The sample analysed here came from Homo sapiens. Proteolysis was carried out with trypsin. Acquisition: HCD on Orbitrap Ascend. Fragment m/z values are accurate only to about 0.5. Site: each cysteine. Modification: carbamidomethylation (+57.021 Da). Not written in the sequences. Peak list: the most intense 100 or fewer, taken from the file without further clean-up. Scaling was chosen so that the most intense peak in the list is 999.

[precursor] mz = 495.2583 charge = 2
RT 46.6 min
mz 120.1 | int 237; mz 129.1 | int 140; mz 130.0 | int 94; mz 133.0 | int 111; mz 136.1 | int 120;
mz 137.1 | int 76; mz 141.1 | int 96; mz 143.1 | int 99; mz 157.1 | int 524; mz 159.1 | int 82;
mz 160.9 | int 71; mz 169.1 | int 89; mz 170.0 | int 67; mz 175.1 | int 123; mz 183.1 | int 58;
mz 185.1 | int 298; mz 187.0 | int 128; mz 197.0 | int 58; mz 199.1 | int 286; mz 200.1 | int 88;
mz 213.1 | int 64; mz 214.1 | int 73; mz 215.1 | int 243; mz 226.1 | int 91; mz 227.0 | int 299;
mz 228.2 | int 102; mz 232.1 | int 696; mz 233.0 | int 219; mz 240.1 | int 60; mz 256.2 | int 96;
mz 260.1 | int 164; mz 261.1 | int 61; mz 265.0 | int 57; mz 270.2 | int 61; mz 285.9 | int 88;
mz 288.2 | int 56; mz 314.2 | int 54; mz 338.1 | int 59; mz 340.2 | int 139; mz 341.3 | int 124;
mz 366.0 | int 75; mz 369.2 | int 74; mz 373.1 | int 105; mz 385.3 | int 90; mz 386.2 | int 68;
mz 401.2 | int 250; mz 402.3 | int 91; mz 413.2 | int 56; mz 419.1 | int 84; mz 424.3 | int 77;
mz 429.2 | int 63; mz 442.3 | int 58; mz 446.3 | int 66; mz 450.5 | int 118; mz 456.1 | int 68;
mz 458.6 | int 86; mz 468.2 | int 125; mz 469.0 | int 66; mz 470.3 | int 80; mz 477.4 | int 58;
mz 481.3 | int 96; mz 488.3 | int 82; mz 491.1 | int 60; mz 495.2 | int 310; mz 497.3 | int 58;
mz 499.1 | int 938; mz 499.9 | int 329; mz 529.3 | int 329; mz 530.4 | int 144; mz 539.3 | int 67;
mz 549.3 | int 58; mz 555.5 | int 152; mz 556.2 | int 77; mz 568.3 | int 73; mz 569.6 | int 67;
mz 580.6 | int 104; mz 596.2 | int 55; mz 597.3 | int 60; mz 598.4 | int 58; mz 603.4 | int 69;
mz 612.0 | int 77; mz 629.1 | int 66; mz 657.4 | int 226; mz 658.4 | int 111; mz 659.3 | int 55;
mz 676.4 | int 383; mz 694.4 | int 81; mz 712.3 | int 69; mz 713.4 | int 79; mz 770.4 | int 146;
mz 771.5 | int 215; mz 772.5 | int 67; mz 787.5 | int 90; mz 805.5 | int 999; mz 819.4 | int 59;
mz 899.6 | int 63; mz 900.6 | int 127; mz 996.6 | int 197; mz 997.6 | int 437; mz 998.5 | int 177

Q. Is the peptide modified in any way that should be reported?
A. Yes. Modification entry: a heavy SILAC label on R8.

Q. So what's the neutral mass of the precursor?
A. The expression (m/z − 1.00728) × 2 evaluates to 988.502 Da.

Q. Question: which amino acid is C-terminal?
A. It is arginine (R).

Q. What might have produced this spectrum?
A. AIEFCIAR(+10)
Probability correct: 0.99

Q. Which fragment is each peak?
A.
| m/z | ion |
|---|---|
| 120.1 | immonium F |
| 157.1 | a2 |
| 185.1 | y1 or b2 |
| 256.2 | y2 |
| 314.2 | b3 |
| 369.2 | y3 |
| 529.3 | y4 |
| 530.4 | y4 iso1 |
| 603.4 | b5-H2O |
| 676.4 | y5 |
| 787.5 | b7-H2O or y6-H2O |
| 805.5 | y6 |

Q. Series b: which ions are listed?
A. b3.

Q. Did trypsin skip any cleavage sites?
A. None.